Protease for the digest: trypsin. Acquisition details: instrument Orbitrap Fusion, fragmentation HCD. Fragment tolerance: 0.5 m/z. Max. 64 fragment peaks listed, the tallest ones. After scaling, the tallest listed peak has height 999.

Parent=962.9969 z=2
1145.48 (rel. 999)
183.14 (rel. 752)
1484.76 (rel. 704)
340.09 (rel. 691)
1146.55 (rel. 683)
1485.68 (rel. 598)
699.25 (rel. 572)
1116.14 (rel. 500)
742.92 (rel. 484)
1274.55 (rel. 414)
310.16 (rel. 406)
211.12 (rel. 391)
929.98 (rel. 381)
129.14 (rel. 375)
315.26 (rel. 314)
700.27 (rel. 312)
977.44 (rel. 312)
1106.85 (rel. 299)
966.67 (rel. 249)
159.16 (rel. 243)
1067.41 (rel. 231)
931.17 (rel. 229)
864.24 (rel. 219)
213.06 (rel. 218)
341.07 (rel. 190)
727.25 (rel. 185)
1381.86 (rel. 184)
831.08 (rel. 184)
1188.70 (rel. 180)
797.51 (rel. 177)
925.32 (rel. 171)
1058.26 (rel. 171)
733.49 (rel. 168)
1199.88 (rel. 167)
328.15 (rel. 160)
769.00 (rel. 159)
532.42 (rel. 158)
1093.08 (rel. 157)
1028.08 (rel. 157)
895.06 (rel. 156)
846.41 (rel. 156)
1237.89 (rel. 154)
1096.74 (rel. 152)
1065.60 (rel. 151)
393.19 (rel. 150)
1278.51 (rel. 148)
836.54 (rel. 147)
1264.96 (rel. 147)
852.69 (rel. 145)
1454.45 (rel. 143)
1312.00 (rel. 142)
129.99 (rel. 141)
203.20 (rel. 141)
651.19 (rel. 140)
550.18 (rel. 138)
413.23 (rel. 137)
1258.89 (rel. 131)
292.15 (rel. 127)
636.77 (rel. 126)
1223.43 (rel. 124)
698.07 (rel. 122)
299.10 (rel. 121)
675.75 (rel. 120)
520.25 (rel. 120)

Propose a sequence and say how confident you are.
ETPLPIEPAMFPTWPAK
P(correct): 0.99

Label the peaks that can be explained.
{"y1-18": 129.14, "imm W": 159.16, "a2": 203.20, "b2-18": 213.06, "b3-18": 310.16, "y3": 315.26, "b3": 328.15, "a4": 413.23, "b5-18": 520.25, "b6": 651.19, "y6": 699.25, "y6 isotope": 700.27, "y13^2+": 742.92, "y7": 846.41, "y8": 977.44, "y10": 1145.48, "y10 isotope": 1146.55, "y11": 1274.55, "y13": 1484.76, "y13 isotope": 1485.68}

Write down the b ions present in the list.
b3 and b6.